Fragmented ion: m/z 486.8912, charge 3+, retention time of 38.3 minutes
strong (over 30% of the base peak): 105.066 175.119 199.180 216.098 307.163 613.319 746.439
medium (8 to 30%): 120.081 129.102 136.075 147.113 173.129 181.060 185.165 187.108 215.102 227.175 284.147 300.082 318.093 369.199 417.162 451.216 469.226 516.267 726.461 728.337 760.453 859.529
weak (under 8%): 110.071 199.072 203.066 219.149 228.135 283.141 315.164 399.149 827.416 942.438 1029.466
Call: SQVDSDVDPFGHR
How sure: very high, 99%
Next best: none close
PTMs: none
Formula: C61H91N19O23
Calculated mass: 1457.6535 Da
Precursor mass error: -1.2 ppm
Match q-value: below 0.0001
Measured neutral mass: 1457.652 Da
Order not fixed by the main ion series: S1-Q2, G11-H12
Peak assignments:
* 613.319 = y5
* 216.098 = b2
* 175.119 = y1
* 307.163 = y5^2
* 369.199 = y3
* 516.267 = y4
* 215.102 = int(VD)
* 728.337 = y6
* 120.081 = Imm-F
* 318.093 = int(DSD)
* 417.162 = int(VDSD)
* 187.108 = int(VD-CO)
* 300.082 = int(DSD-H2O)
* 203.066 = int(DS)
* 110.071 = Imm-H
* 942.438 = y8
* 199.072 = b2-NH3
* 228.135 = int(QV)
* 1029.466 = y9
* 827.416 = y7
* 315.164 = b3

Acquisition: Source organism: Maribacter sp. MAR_2009_72. The protease here was trypsin. Mass spectrometer: Q Exactive HF. Fragmentation method: HCD.